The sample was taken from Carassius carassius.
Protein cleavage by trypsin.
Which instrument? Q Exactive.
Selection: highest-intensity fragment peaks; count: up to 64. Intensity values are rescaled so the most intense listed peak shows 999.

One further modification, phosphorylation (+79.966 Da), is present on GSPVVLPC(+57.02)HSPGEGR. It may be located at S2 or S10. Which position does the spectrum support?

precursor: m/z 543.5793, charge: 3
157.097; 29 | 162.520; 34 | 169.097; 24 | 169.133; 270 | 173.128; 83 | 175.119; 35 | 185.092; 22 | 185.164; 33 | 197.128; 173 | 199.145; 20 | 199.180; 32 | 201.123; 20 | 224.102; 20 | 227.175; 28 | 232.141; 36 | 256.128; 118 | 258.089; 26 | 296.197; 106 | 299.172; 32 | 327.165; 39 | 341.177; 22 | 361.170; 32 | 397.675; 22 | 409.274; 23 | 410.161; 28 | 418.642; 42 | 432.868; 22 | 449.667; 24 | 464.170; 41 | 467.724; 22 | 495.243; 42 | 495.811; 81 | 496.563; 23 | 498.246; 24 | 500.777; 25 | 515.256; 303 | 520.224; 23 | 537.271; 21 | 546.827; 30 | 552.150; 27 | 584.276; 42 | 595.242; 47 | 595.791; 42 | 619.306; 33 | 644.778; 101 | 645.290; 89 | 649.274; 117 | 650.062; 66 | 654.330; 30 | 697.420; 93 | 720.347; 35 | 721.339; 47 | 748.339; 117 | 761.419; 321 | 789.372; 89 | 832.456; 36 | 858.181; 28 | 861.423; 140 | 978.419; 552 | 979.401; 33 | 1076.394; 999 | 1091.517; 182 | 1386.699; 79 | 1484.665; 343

When tested against y11++ at 644.778, y9 at 1076.394 and y13 at 1484.665, the placement at S10 holds and the placement at S2 does not. It is on S10, making the peptide GSPVVLPC(+57.02)HS(+79.97)PGEGR.

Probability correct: 99%
Marked peaks:
mz,ion
175.119,y1
232.141,y2
515.256,y5
410.161,y7++
1076.394,y9
595.242,y10++
644.778,y11++
1484.665,y13
341.177,b4
584.276,y6-H3PO4
721.339,y7-H3PO4
361.170,y7-H3PO4++
978.419,y9-H3PO4
1091.517,y10-H3PO4
595.791,y11-H3PO4++
1386.699,y13-H3PO4
224.102,b3-H2O
157.097,internal SP-CO
169.133,internal PV-CO
185.092,internal SP
197.128,internal PV
199.145,internal VV
258.089,internal PC(+57.02)
296.197,internal PVV